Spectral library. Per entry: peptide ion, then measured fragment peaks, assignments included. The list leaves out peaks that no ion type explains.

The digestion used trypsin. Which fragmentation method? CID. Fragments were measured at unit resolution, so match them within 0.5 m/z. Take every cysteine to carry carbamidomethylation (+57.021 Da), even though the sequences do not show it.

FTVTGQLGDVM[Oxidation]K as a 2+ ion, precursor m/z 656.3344
221.10 62 a2
231.11 141 b2-H2O
249.09 96 b2
294.23 77 y2
330.25 195 b3-H2O
393.29 115 y3
431.24 106 b4-H2O
449.25 106 b4
488.23 69 b5-H2O
508.23 203 y4
509.16 50 y4 13C
523.39 189 y10-H2O(2+)
532.37 184 y10(2+)
565.22 990 y5
566.24 166 y5 13C
678.37 500 y6
679.37 127 y6 13C
729.35 259 b7-H2O
747.38 141 b7
748.37 40 b7 13C
786.40 59 b8-H2O
789.37 107 y7-NH3
790.33 41 y7-NH3 13C
804.49 51 b8
806.33 204 y7
807.48 57 y7 13C
863.40 913 y8
864.42 292 y8 13C
919.44 63 b9
947.45 39 y9-NH3
964.48 999 y9
965.49 333 y9 13C
1000.54 56 b10-H2O
1018.38 50 b10
1063.52 375 y10
1064.55 122 y10 13C
1165.53 84 b11
1166.54 48 b11 13C
Assignment confidence: 99%

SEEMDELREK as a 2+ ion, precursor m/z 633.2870
189.07 97 a2
217.07 210 b2
337.87 99 y5(2+)
346.15 287 b3
395.44 83 y6(2+)
432.30 258 y3
433.29 51 y3 13C
459.28 59 b4-H2O
460.86 294 y7(2+)
477.14 50 b4
545.30 572 y4
546.28 214 y4 13C
656.37 144 y5-H2O
674.37 697 y5
675.37 174 y5 13C
721.24 37 b6
771.42 143 y6-H2O
772.47 91 y6-H2O 13C
789.42 999 y6
790.36 323 y6 13C
902.52 82 y7-H2O
903.39 131 y7-NH3
904.38 48 y7-NH3 13C
920.46 521 y7
921.43 311 y7 13C
990.40 139 b8
991.38 66 b8 13C
1031.43 96 y8-H2O
1049.44 453 y8
1050.44 206 y8 13C
1119.43 173 b9
1120.42 86 b9 13C
Assignment confidence: 99%

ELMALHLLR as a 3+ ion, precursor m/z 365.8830
104.15 25 M immonium
110.09 148 H immonium
157.02 81 y1-H2O
175.14 53 y1
223.19 172 b4(2+)
225.12 117 b2-H2O
285.24 259 y7(3+)
288.27 260 y2
401.39 726 y3
402.39 67 y3 13C
427.42 999 y7(2+)
538.40 365 y4
539.41 46 y4 13C
Assignment confidence: 98%

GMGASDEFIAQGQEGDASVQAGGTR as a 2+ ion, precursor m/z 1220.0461
589.37 193 y6
688.41 51 y7
758.32 58 y8-NH3
775.46 226 y8
776.43 102 y8 13C
777.40 117 b8-H2O
795.36 68 b8
846.51 288 y9
847.56 138 y9 13C
890.28 158 b9-H2O
891.34 49 b9-H2O 13C
908.45 112 b9
960.90 73 y19(2+)
961.51 115 y10
962.49 66 y10 13C
1018.47 341 y11
1019.49 172 y11 13C
1089.56 86 b11-H2O
1129.51 103 y12-H2O
1147.67 93 y12
1275.55 108 y13 or b13-NH3
1314.68 62 y14-H2O
1315.49 54 y14-H2O 13C
1332.62 899 y14
1333.62 426 y14 13C
1421.63 97 b14
1422.65 55 b14 13C
1443.65 195 y15-NH3
1444.71 88 y15-NH3 13C
1460.68 153 y15
1461.62 210 b15-NH3
1513.73 57 y16-H2O
1531.72 999 y16
1532.70 609 y16 13C
1593.72 78 b16
1644.92 217 y17
1645.84 120 y17 13C
1664.65 46 b17
1791.93 61 y18
1832.86 65 b19-H2O
Assignment confidence: 99%